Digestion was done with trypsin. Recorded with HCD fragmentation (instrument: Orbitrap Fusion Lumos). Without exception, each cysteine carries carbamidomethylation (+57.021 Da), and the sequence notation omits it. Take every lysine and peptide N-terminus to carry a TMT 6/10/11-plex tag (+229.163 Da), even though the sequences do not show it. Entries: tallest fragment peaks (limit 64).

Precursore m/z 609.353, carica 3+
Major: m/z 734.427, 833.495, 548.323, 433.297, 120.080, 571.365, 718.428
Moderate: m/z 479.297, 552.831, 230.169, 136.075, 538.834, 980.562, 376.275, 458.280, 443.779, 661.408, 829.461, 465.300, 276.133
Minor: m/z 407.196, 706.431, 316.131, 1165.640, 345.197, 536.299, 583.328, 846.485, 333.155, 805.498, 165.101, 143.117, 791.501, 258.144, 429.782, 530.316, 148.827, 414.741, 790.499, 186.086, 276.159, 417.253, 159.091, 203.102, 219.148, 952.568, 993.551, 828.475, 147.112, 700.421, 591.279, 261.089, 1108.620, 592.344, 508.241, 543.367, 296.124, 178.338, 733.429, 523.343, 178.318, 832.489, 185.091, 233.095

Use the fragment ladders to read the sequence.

The precursor ion at m/z 609.353 carries charge 3+, so its neutral mass is 1825.037 Da.

Stepping through the y ions from the C-terminus, beginning from water plus a proton (19.018):
y1 376.275: +357.257 = K(+229.16)
y2 433.297: +57.022 = G
y3 548.323: +115.026 = D
y4 661.408: +113.085 = L/I
y5 718.428: +57.020 = G
y6 846.485: +128.057 = Q
y7 993.551: +147.066 = F
From the last y ion to the intact peptide (MH+): 832.49 = a gap (residues unknown)

b series, reading in from the N-terminus, initial value a proton (1.007):
b1 345.197: +344.190 = D with the terminal +229.16
b2 458.280: +113.083 = L/I
b3 571.365: +113.085 = L/I
b4 734.427: +163.062 = Y
b5 833.495: +99.068 = V
b6 980.562: +147.067 = F
b7 1108.620: +128.058 = Q
b8 1165.640: +57.020 = G

The matching sequence is DILYVFQGIDGK, which has a calculated mass of 1825.039 Da. The ladders do not distinguish L from I.

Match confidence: 0.99
Matched peaks: {"imm(F)": 120.08, "imm(Y)": 136.08, "internal QG": 186.09, "whole tag": 230.17, "internal FQ": 276.13, "internal FQG": 333.16, "b1": 345.20, "y1": 376.28, "y6-H2O^2": 414.74, "y2": 433.30, "b2": 458.28, "y3-H2O": 530.32, "a3": 543.37, "y3": 548.32, "b3": 571.37, "y4": 661.41, "y5-H2O": 700.42, "a4": 706.43, "y5": 718.43, "b4": 734.43, "a5": 805.50, "y6-H2O": 828.48, "y6-NH3": 829.46, "b5": 833.50, "y6": 846.49, "a6": 952.57, "b6": 980.56, "y7": 993.55, "b7": 1108.62, "b8": 1165.64}